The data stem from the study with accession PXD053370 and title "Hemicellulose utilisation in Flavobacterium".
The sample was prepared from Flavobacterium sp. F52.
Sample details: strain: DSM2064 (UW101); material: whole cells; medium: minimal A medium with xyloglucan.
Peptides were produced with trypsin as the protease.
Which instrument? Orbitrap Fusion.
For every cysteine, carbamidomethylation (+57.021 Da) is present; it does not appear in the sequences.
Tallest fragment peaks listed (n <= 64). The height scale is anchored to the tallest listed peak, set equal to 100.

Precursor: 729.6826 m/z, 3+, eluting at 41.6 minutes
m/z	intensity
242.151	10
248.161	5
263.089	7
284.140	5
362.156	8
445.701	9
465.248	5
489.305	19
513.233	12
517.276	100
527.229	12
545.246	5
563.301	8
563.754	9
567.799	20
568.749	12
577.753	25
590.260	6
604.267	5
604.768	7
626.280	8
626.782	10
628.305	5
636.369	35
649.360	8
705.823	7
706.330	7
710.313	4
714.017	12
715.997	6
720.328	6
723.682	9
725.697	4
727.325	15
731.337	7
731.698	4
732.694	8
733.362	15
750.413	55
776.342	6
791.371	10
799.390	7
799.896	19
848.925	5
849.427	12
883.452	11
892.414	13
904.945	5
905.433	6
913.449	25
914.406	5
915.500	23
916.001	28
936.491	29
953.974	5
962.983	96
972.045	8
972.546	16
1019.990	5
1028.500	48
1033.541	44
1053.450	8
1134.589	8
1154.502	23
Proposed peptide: MMVEVHYYTPWNFAGLTK [99%]
Monoisotopic mass: 2186.0329 Da
Intensity explained: 71%
Measured neutral mass: 2186.026 Da
Assigned peaks: 248.161: y2+, 489.305: y5+, 636.369: y6+, 750.413: y7+, 936.491: y8+, 1033.541: y9+, 517.276: y9++, 1134.589: y10+, 567.799: y10++, 799.390: y13++, 848.925: y14++, 913.449: y15++, 962.983: y16++, 1028.500: y17++, 263.089: b2+, 362.156: b3+, 590.260: b5+, 727.325: b6+, 445.701: b7++, 1053.450: b8+, 527.229: b8++, 1154.502: b9+, 577.753: b9++, 626.280: b10++, 776.342: b12++, 953.974: y16-H2O++, 1019.990: y17-NH3++, 568.749: b9-H2O++, 710.313: b11-H2O++, 723.682: precursor-H2O+++, 242.151: internal AGL, 284.140: internal PW, 465.248: internal VEVH, 545.246: internal PWNF, 626.782: b10++ iso1